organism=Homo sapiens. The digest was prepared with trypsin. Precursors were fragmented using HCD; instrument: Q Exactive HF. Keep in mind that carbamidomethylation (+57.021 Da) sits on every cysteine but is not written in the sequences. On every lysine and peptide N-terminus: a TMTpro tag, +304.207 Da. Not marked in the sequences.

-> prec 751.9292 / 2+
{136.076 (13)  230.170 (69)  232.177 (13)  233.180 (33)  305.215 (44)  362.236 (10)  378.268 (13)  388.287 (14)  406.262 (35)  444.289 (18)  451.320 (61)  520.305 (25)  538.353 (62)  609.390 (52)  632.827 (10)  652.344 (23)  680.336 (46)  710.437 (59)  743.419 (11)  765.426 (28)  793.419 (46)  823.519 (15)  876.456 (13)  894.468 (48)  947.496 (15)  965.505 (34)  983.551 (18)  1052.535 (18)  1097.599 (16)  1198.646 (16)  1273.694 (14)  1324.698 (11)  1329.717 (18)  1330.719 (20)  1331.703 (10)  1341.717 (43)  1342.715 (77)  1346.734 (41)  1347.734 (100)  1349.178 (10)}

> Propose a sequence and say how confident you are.
TNCLTASK
Probability: 99%

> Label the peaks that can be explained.
305.215,tag ion
378.268,a1
406.262,b1
451.320,y1
520.305,b2
538.353,y2
609.390,y3
652.344,a3
680.336,b3
710.437,y4
743.419,precursor-NH3++
765.426,a4
793.419,b4
823.519,y5
876.456,b5-H2O
894.468,b5
947.496,b6-H2O
965.505,b6
983.551,y6
1052.535,b7
1097.599,y7

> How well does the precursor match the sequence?
Against the calculated m/z of 751.9283, the error is +1.3 ppm.

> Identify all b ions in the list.
b1, b2, b3, b4, b5, b6 and b7.